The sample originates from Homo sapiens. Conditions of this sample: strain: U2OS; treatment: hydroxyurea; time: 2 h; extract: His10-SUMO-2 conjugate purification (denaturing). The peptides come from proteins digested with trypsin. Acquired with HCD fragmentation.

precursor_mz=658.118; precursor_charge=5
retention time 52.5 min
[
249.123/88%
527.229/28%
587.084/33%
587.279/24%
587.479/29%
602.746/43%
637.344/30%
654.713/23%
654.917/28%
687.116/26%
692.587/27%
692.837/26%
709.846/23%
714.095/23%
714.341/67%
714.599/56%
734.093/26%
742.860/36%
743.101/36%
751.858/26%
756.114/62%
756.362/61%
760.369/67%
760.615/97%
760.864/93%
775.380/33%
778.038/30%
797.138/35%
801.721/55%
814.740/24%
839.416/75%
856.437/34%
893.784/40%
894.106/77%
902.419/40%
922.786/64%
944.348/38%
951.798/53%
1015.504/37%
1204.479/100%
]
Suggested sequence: TFANSSYLAQHIRIHSGAKPYSC[+57.0215]NFC[+57.0215]EK
Confidence in the match: probable, 90%
Modifications: carbamidomethylation on C23 and carbamidomethylation on C26
Chemical formula: C144H216N42O43S2
Matched intensity: 35%
Backbone bonds with an ion: 9 of 27
Source protein: Zinc finger protein 384 (ZNF384, Q8TF68)
Location: 264-291
Taxon: Homo sapiens
Observed mass: 3285.554 Da
Peaks accounted for: {"249.123": "b2", "602.746": "y9²⁺", "654.713": "p-NH3⁵⁺", "654.917": "p-NH3⁵⁺+i", "778.038": "y19³⁺", "801.721": "y20³⁺", "839.416": "y21³⁺", "893.784": "y22³⁺", "922.786": "y23³⁺", "944.348": "y7", "951.798": "y24³⁺", "1204.479": "y9"}